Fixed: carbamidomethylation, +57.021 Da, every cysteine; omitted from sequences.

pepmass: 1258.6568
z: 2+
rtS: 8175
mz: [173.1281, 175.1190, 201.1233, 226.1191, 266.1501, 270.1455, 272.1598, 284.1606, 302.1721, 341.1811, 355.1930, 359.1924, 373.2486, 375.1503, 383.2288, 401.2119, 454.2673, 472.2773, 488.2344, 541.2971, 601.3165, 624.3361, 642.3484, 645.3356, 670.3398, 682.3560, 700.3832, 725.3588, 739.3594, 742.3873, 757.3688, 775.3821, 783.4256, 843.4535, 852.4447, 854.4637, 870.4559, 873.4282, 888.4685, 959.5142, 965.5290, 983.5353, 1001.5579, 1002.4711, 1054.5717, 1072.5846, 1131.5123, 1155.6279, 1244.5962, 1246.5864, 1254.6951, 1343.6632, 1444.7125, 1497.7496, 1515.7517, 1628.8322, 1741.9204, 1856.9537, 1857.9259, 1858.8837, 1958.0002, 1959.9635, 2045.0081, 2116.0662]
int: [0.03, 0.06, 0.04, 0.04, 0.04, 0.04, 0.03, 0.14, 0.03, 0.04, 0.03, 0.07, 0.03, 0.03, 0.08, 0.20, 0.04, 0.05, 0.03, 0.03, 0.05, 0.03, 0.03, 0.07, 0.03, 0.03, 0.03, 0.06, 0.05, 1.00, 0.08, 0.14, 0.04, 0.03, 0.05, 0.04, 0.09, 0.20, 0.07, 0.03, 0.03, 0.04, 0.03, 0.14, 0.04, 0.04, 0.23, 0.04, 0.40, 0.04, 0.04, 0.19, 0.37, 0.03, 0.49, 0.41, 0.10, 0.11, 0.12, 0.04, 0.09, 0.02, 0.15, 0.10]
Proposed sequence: LSTVASTDILATVLEEMPPFPER
Conf.: 0.99
Modified residues: none
Elemental formula: C112H182N26O37S
Calculated mass: 2515.2880 Da
Mass error: +4.4 ppm
Explained intensity: 85%
Bond coverage: 18 of 22
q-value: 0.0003
Species: Rattus norvegicus
Observed mass: 2515.299 Da
Annotation: y1+ +R at 175.1190 | y3+ +PE at 401.2119 | y5+ +PF at 645.3356 | y6+ +P at 742.3873 | y7+ +M at 873.4282 | y8+ +E at 1002.4711 | y9+ +E at 1131.5123 | y10+ +L at 1244.5962 | y11+ +V at 1343.6632 | y12+ +T at 1444.7125 | y13+ +A at 1515.7517 | y14+ +L at 1628.8322 | y15+ +I at 1741.9204 | y16+ +D at 1856.9537 | y17+ +T at 1958.0002 | y18+ +S at 2045.0081 | b2+ +LS at 201.1233 | b3+ +T at 302.1721 | b5+ +VA at 472.2773 | b8+ +STD at 775.3821 | b9+ +I at 888.4685 | b10+ +L at 1001.5579 | b11+ +A at 1072.5846 | y6-NH3+ at 725.3588 | y13-H2O+ at 1497.7496 | b3-H2O+ at 284.1606 | b4-H2O+ at 383.2288 | b5-H2O+ at 454.2673 | b6-H2O+ at 541.2971 | b7-H2O+ at 642.3484 | b8-H2O+ at 757.3688 | b9-H2O+ at 870.4559 | b10-H2O+ at 983.5353 | b11-H2O+ at 1054.5717 | b12-H2O+ at 1155.6279 | b13-H2O+ at 1254.6951 | a2+ at 173.1281 | internal TVA at 272.1598 | internal STVA at 359.1924 | internal ASTD at 375.1503

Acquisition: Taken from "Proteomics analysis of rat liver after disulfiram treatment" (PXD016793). Organism(s): Rattus norvegicus. Recorded for this sample: strain: Sprague-Dawley; material: liver; treatment: disulfiram; dose: 100 mg/kg body weight; medium: standard diet; time: 12 weeks. Peptides were generated by digestion with trypsin. The instrument in this experiment was Q Exactive; ions were fragmented by HCD.